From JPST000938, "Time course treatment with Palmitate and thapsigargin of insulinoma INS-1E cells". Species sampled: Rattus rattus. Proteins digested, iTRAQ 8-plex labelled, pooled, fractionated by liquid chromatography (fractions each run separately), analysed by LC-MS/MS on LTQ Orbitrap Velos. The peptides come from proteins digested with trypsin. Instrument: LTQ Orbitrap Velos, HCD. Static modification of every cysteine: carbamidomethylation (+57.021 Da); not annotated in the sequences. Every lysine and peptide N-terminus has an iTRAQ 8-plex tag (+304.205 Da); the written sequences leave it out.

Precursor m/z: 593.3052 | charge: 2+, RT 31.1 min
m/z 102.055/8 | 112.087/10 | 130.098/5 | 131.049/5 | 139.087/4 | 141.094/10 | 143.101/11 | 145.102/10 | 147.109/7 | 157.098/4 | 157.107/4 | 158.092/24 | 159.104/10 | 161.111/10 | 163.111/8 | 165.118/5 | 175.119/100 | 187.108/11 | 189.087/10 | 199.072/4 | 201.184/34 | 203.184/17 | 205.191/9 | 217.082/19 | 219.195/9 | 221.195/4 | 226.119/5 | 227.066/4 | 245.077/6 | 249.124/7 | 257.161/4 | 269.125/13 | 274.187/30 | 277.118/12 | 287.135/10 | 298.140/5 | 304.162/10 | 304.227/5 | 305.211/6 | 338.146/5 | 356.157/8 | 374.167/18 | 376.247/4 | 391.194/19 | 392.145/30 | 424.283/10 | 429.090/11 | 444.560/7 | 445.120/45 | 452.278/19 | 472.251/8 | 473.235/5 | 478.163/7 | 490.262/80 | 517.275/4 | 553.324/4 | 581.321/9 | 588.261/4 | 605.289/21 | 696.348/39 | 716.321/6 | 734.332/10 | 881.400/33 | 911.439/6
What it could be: {"FEDVSER": "99%"}
Mods: only the fixed ones
Calculated monoisotopic mass: 1184.5980 Da
Error: -1.8 ppm
Cleavages seen: 6 of 6
Measured neutral mass: 1184.596 Da
Assignments:
- 175.119: y1+
- 304.162: y2+
- 391.194: y3+
- 490.262: y4+
- 605.289: y5+
- 734.332: y6+
- 452.278: b1+
- 581.321: b2+
- 696.348: b3+
- 157.107: y1-H2O+
- 158.092: y1-NH3+
- 287.135: y2-NH3+
- 374.167: y3-NH3+
- 472.251: y4-H2O+
- 473.235: y4-NH3+
- 588.261: y5-NH3+
- 716.321: y6-H2O+
- 424.283: a1+
- 553.324: a2+
- 187.108: int. VS
- 189.087: int. SE-CO
- 199.072: int. SE-H2O
- 217.082: int. SE
- 227.066: int. ED-H2O
- 245.077: int. ED
- 102.055: Imm-E
- 112.087: Imm-R-NH3
- 305.211: cleaved tag